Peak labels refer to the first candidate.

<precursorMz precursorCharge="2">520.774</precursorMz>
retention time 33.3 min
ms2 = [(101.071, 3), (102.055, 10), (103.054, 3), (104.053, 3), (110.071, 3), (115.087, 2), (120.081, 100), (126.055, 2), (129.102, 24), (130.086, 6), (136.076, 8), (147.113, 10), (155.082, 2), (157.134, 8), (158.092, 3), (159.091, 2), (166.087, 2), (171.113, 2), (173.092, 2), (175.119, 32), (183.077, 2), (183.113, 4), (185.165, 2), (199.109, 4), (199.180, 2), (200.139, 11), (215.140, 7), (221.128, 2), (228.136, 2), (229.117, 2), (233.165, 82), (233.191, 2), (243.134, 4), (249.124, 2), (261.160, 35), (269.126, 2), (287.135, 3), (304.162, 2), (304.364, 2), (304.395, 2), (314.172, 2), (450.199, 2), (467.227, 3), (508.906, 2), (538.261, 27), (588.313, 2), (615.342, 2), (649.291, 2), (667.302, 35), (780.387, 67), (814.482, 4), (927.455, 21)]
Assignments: 175.119 [y1]; 304.162 [y2]; 467.227 [y3]; 538.261 [y4]; 667.302 [y5]; 780.387 [y6]; 927.455 [y7]; 261.160 [b2]; 158.092 [y1-NH3]; 287.135 [y2-NH3]; 450.199 [y3-NH3]; 649.291 [y5-H2O]; 233.165 [a2]; 215.140 [internal LE-CO]; 243.134 [internal LE]; 314.172 [internal LEA]; 102.055 [Imm-E]; 120.081 [Imm-F]; 136.076 [Imm-Y]
Best match: IFLEAYER
Match probability: 99%
Calculated monoisotopic mass: 1039.5338 Da
Intensity explained: 78%
Backbone bonds with an ion: 7 of 7
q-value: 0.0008
Source protein: RRM domain-containing protein (PCOR1329_LOCUS21771, A0ABN9RMM0)
Precursor neutral mass: 1039.533 Da
Residues whose order the peaks leave open: none

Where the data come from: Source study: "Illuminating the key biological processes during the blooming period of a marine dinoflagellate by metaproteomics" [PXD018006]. The sample is from Prorocentrum donghaiense. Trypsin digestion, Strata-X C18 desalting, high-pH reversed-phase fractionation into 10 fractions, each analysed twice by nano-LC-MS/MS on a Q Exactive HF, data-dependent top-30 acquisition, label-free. Sample conditions: material: cells (field phytoplankton); setting: coastal sea, dinoflagellate bloom area; extract: tryptic peptides, high-pH reversed-phase fraction. Digestion protease: trypsin. Instrument: Q Exactive HF, HCD.